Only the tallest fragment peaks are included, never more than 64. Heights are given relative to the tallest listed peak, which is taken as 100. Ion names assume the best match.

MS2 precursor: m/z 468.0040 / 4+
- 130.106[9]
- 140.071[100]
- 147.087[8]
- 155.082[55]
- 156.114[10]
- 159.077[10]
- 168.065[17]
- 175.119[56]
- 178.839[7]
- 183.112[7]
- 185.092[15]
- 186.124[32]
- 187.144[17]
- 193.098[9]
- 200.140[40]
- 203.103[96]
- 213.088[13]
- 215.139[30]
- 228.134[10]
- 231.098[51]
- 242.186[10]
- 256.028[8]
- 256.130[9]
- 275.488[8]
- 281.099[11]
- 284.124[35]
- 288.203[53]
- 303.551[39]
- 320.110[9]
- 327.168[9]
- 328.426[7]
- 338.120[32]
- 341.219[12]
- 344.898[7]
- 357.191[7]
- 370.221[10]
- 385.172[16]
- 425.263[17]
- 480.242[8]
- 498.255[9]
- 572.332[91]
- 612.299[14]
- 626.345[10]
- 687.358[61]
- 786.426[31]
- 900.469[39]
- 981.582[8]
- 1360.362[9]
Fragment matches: 175.119: y1; 288.203: y2; 425.263: y3; 572.332: y4; 687.358: y5; 786.426: y6; 900.469: y7; 231.098: b2; 626.345: b6; 213.088: b2-H2O; 203.103: a2; 155.082: internal PG; 187.144: internal TL-CO; 200.140: internal LN-CO; 215.139: internal TL; 228.134: internal LN; 242.186: internal LK; 284.124: internal PGE; 385.172: internal PGET; 498.255: internal PGETL; 612.299: internal PGETLN
Rank 1: TELKPGETLNVN(+0.98)FHLR
P(correct): 0.99
Modifications: deamidation on N12; Molecular formula: C83H133N23O26; Error: +4.1 ppm; Protein's organism: Equus caballus; Neutral mass: 1867.987 Da; Residues whose order the peaks leave open: T1-E2, L3-G6, E7-L9

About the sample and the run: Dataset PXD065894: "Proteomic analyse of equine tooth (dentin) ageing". The sample was prepared from Equus caballus. Sample details: material: dentin. Proteins were subjected to digestion with trypsin. MS used: Q Exactive HF.